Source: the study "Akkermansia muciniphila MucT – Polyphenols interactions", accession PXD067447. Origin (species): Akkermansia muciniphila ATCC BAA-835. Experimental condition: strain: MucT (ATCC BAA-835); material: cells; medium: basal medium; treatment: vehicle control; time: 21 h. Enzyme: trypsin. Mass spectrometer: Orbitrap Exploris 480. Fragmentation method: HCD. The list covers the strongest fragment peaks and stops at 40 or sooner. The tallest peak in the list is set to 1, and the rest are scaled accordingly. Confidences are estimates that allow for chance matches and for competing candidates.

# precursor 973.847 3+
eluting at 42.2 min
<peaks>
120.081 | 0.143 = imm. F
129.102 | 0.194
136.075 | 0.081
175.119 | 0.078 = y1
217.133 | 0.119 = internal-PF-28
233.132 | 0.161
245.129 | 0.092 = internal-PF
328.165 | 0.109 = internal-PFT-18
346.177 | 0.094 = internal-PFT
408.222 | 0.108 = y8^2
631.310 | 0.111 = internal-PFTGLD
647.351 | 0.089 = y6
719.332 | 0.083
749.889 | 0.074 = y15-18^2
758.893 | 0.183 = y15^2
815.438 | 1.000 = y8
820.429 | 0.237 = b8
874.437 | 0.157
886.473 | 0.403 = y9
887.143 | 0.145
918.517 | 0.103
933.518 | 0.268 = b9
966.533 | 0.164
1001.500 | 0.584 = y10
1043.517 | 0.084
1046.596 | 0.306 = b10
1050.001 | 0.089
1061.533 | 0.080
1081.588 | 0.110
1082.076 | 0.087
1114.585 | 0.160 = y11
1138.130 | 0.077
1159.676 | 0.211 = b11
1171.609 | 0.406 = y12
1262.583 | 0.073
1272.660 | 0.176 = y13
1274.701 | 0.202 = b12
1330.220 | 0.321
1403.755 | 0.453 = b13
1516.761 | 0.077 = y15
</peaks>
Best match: ALAQEAHVLLLDEPFTGLDAPASQSLGR
Certainty: 99%
Alternatives: none
Mods: none
Chemical formula: C129H207N35O42
Calculated mass: 2918.5138 Da
Matched intensity: 74%
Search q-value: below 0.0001
Protein: ABC transporter related (Amuc_0055, B2ULB2)
Protein's organism: Akkermansia muciniphila
Observed mass: 2918.519 Da
Order not fixed by the main ion series: A1-V8, P14-F15, P21-A22, S23-G27